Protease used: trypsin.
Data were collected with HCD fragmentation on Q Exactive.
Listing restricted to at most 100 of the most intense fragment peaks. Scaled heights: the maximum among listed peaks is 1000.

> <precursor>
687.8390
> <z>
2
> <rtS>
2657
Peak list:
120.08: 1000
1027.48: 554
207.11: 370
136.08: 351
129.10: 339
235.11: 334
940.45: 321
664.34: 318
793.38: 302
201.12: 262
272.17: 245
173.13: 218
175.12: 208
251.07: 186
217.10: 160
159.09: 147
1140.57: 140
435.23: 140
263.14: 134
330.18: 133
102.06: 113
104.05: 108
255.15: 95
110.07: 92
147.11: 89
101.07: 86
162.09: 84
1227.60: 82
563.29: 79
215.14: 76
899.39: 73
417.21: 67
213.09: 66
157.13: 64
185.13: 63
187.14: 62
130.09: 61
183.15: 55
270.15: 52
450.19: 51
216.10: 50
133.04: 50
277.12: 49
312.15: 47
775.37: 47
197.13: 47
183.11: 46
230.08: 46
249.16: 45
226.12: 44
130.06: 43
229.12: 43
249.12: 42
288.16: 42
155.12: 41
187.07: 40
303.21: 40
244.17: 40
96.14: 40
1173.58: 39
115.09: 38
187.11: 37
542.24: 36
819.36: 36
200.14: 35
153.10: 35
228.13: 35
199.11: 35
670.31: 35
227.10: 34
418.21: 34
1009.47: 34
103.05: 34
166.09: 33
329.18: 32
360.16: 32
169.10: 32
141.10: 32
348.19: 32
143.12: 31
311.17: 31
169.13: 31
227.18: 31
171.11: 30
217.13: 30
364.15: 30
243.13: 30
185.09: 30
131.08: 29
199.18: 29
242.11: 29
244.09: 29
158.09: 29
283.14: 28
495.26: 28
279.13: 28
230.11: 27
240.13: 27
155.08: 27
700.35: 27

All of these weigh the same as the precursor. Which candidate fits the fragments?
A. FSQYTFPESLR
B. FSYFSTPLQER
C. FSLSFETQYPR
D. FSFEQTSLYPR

C, FSLSFETQYPR. Ion types: b and y; matched: 4 for A, 4 for B, 11 for C and 7 for D.

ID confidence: 0.99
Ion assignments: Imm-Q (101.07); Imm-E (102.06); Imm-F (120.08); Imm-Y (136.08); y1-NH3+ (158.09); int. SL-CO (173.13); y1+ (175.12); int. SL-H2O (183.11); int. SL (201.12); a2+ (207.11); b2-H2O+ (217.10); int. TQ (230.11); b2+ (235.11); int. FE-CO (249.12); y2-NH3+ (255.15); int. SLS-H2O (270.15); y2+ (272.17); int. FE (277.12); int. SLS (288.16); b3-H2O+ (330.18); b3+ (348.19); int. SFE (364.15); b4-H2O+ (417.21); y3-NH3+ (418.21); y3+ (435.23); y4+ (563.29); y5+ (664.34); y6-H2O+ (775.37); y6+ (793.38); y8-H2O+ (1009.47); y8+ (1027.48); y9+ (1140.57); y10+ (1227.60)